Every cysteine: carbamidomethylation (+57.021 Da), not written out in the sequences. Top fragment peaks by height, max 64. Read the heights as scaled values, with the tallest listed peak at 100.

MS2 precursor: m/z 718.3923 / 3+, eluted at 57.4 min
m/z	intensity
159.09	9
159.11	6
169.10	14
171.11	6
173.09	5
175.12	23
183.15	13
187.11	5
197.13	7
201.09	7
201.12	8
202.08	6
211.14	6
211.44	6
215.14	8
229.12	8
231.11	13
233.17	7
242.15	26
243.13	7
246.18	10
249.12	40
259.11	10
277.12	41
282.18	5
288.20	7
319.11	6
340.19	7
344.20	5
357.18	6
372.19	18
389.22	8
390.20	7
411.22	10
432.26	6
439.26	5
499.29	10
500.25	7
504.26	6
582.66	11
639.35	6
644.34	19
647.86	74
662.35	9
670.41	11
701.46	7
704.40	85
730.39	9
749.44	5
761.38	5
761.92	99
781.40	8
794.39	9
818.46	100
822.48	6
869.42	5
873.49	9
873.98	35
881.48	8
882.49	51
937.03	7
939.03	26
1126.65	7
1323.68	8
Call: EFLQLDLPAEVPREVLER
Match confidence: strong, 90%
Molecular formula: C97H157N25O30; Monoisotopic mass: 2152.1528 Da; Explained intensity: 77%; Bond coverage: 8 of 17; Order taken from the database: E1-F2, P8-E10, V11-E17
Annotation:
169.10  internal PA
173.09  internal AE-CO
175.12  y1
183.15  internal LP-CO
197.13  internal VP
201.09  internal AE
201.12  internal LD-CO
211.14  internal LP
215.14  internal LE-CO
229.12  internal LD
242.15  internal LQ
243.13  internal LE
249.12  a2
259.11  b2-H2O
277.12  b2
282.18  internal LPA
357.18  internal QLD
372.19  b3-H2O
389.22  internal FLQ
390.20  b3
411.22  internal LPAE
439.26  internal LDLP
499.29  y8^2+
500.25  b4-H2O
639.35  y11-NH3^2+
647.86  y11^2+
704.40  y12^2+
761.92  y13^2+
818.46  y14^2+
873.49  y15-H2O^2+
873.98  y15-NH3^2+
881.48  y7-NH3
882.49  y15^2+
939.03  y16^2+

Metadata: The sample was sourced from Cupriavidus necator H16. Recorded for this sample: strain: H16 (DSM 428); genome: GCA_000009285.2; material: whole cells; setting: chemostat steady state; medium: minimal medium, ammonium limitation (fructose carbon source); dilution rate: 0.25 per hour. Peptides were produced with trypsin as the protease. Recorded with HCD fragmentation (instrument: Q Exactive HF).